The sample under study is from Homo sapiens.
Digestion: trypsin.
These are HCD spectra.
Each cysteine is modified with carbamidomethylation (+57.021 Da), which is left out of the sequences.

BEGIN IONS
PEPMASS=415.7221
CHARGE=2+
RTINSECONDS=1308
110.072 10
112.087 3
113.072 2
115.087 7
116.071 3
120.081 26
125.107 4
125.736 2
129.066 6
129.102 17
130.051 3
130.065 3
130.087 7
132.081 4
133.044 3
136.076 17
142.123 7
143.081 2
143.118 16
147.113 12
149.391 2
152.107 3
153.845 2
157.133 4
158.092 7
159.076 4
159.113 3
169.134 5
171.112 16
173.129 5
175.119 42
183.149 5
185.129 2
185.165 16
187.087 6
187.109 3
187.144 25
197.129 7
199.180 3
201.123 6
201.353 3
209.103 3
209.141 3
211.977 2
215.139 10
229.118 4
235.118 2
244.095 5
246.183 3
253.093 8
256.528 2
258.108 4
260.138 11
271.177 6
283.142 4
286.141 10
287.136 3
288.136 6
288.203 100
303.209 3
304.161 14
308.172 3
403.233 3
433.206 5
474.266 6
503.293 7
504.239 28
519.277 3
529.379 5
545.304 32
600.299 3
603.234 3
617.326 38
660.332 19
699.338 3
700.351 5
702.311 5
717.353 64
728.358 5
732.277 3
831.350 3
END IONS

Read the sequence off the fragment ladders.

Precursor: m/z 415.7221; charge: 2+; neutral mass: 829.430 Da.

For the y series, read from the C-terminus and start from water plus a proton (19.018):
y1 175.119: +156.101 = R
y2 288.203: +113.084 = L/I
y3 403.233: +115.030 = D
y4 474.266: +71.033 = A
y5 545.304: +71.038 = A
y6 660.332: +115.028 = D
y7 717.353: +57.021 = G
From the last y ion to the whole peptide (MH+): 113.08 = L/I

Start at 1.007 (a proton) and follow the b series from the N-terminus:
b2 171.112: +170.105 = a gap that fits A + V, or G + L/I (order open)
b3 286.141: +115.029 = D

The peptide matched here is LGDAADIR; its mass is calculated as 829.429 Da. The masses do not tell L from I, so that choice is not read from the ladders.

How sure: near certain, 99%
Peak labels:
112.087 imm. R-NH3
115.087 internal AA-CO
143.081 internal AA
143.118 a2
158.092 y1-NH3
171.112 b2
175.119 y1
201.123 internal DI-CO
229.118 internal DI
244.095 internal GDA
258.108 internal DAA
271.177 y2-NH3
286.141 b3
288.203 y2
403.233 y3
474.266 y4
545.304 y5
660.332 y6
699.338 y7-H2O
717.353 y7